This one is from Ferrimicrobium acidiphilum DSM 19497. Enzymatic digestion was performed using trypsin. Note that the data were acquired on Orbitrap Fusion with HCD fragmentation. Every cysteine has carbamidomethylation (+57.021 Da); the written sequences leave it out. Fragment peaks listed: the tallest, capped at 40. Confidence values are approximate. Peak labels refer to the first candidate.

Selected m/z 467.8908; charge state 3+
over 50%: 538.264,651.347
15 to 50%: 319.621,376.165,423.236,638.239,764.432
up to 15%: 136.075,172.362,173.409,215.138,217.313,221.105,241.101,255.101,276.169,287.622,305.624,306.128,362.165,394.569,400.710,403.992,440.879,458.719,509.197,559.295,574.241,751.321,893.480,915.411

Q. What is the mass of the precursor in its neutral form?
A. First m/z − 1.00728, then × 3: 1400.651 Da.

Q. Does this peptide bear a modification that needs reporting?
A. Yes, the peptide bears oxidation on M1.

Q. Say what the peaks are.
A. 276.169 y2 +TR; 423.236 y3 +F; 538.264 y4 +D; 651.347 y5 +L; 764.432 y6 +L; 893.480 y7 +E; 559.295 y9^2 +SH; 509.197 b4; 255.101 b4^2; 638.239 b5 +E; 319.621 b5^2; 751.321 b6 +L; 376.165 b6^2; 221.105 b2-CH4SO; 574.241 b5-CH4SO

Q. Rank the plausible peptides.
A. M(ox)HSHELLDFTR
Conf.: very high

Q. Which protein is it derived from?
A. 1,2-epoxyphenylacetyl-CoA isomerase (paaG2, A0A0D8FQ71), residues 88 to 98.

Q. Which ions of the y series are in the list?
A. y2, y3, y4, y5, y6, y7 and y9.